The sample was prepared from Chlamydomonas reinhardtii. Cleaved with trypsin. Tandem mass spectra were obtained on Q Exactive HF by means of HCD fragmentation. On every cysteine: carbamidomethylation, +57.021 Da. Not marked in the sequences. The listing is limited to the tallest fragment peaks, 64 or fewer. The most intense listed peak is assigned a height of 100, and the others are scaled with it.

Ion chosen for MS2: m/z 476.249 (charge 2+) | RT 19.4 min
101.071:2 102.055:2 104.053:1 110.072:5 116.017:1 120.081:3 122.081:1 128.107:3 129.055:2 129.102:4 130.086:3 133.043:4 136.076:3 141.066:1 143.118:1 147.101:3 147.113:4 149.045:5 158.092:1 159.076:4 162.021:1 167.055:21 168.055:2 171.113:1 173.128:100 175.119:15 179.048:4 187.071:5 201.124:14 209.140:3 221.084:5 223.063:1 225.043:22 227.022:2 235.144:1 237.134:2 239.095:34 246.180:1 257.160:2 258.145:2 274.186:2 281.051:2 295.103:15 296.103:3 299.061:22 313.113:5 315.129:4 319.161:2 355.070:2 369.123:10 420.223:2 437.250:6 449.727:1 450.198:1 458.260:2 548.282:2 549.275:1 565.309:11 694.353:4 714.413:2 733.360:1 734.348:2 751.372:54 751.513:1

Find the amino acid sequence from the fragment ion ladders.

A precursor at m/z 476.249 with charge 2+ means a neutral mass of 950.483 Da.

y ladder, starting at 19.018 for water plus a proton, read from the C-terminus:
y1 175.119: +156.101 = R
y2 274.186: +99.067 = V
y3 437.250: +163.064 = Y
y4 565.309: +128.059 = Q
y5 694.353: +129.044 = E
y6 751.372: +57.019 = G
Last y -> MH+ (whole peptide): 200.12 = a gap (could be L/I + S, or T + V, in either order)

From the N-terminus, the b series, with one proton (1.007) as its origin:
b2 201.124: +200.117 = a gap (could be L/I + S, or T + V, in either order)
b3 258.145: +57.021 = G

These singly charged ions give only part of the sequence: <gap 200.117>GEQYVR.

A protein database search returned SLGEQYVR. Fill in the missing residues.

The gap of 200.117 is SL, calculated 200.116.
Whole peptide: calculated 950.482 Da, measured 950.483.

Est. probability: 99%
Annotation: immonium Q at 101.071, immonium E at 102.055, immonium Y at 136.076, int LG-CO at 143.118, y(1)-NH3+ at 158.092, int GE-CO at 159.076, int LG at 171.113, a(2)+ at 173.128, y(1)+ at 175.119, int GE at 187.071, b(2)+ at 201.124, y(2)-NH3+ at 257.160, b(3)+ at 258.145, y(2)+ at 274.186, int GEQ at 315.129, y(3)-NH3+ at 420.223, y(3)+ at 437.250, y(4)-NH3+ at 548.282, y(4)+ at 565.309, y(5)+ at 694.353, y(6)-H2O+ at 733.360, y(6)-NH3+ at 734.348, y(6)+ at 751.372